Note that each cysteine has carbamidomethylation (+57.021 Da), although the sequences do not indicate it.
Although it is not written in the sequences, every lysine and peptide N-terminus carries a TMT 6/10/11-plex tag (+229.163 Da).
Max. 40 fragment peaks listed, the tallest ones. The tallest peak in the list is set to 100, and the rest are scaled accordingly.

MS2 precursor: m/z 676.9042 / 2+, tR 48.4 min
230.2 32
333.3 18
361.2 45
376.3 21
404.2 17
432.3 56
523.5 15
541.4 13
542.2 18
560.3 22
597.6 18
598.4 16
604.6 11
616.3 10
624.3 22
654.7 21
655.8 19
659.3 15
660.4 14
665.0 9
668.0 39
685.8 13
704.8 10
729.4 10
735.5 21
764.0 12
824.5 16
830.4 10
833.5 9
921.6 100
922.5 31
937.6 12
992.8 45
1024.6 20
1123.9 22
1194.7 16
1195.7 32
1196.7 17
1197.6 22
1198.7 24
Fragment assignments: 376.3 -> y1; 523.5 -> y2; 624.3 -> y3; 824.5 -> y5; 921.6 -> y6; 992.8 -> y7; 361.2 -> b1; 432.3 -> b2; 616.3 -> b4; 729.4 -> b5; 830.4 -> b6; 333.3 -> a1; 404.2 -> a2; 668.0 -> precursor-H2O++; 922.5 -> y6 M+1
Proposed sequence: MAPSLTFK
Estimated probability: 0.99
Modified residues: only the fixed ones
Formula: C57[13C]8H107N11[15N]2O15S
Precursor error: -0.1 ppm
Matched intensity: 51%
Backbone bonds with an ion: 7 of 7
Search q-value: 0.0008
Protein's organism: Homo sapiens
Order not fixed by the main ion series: none

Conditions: Sample origin: Homo sapiens. Sample conditions: material: cells (streptavidin-enriched proximity-labeled proteins); genotype: doxycycline-inducible AT1R-APEX overexpression; extract: biotin-streptavidin enrichment; method: TMT multiplexed labeling, Orbitrap. Proteins were cut into peptides with trypsin. Which fragmentation method? CID. The fragment scans are low resolution (about ±0.5 m/z).